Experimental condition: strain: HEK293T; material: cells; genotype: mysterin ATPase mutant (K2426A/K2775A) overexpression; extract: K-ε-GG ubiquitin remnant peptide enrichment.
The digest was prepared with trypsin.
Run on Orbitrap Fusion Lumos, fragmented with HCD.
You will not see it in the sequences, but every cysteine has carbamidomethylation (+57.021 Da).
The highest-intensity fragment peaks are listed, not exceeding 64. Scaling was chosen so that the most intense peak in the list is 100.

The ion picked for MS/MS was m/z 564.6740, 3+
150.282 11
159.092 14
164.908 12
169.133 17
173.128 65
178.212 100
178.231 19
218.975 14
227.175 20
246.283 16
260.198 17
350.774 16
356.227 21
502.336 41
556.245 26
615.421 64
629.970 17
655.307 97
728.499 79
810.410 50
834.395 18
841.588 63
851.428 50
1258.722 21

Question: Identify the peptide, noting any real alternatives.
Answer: SPEQNVPVILLK[+114.0429]LK, probability 98%

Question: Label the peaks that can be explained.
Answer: 260.198 [y2], 502.336 [y3], 615.421 [y4], 728.499 [y5], 841.588 [y6], 655.307 [b6], 851.428 [b8], 834.395 [b8-17], 227.175 [int IL]

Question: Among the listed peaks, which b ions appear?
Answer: b6 and b8.

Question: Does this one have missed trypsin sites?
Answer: Zero missed sites.

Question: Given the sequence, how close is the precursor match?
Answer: The calculated m/z is 564.6733, so the error is +1.2 ppm.

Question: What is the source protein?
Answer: IQ calmodulin-binding motif-containing protein 1 (IQCB1, Q15051), residues 20 to 33.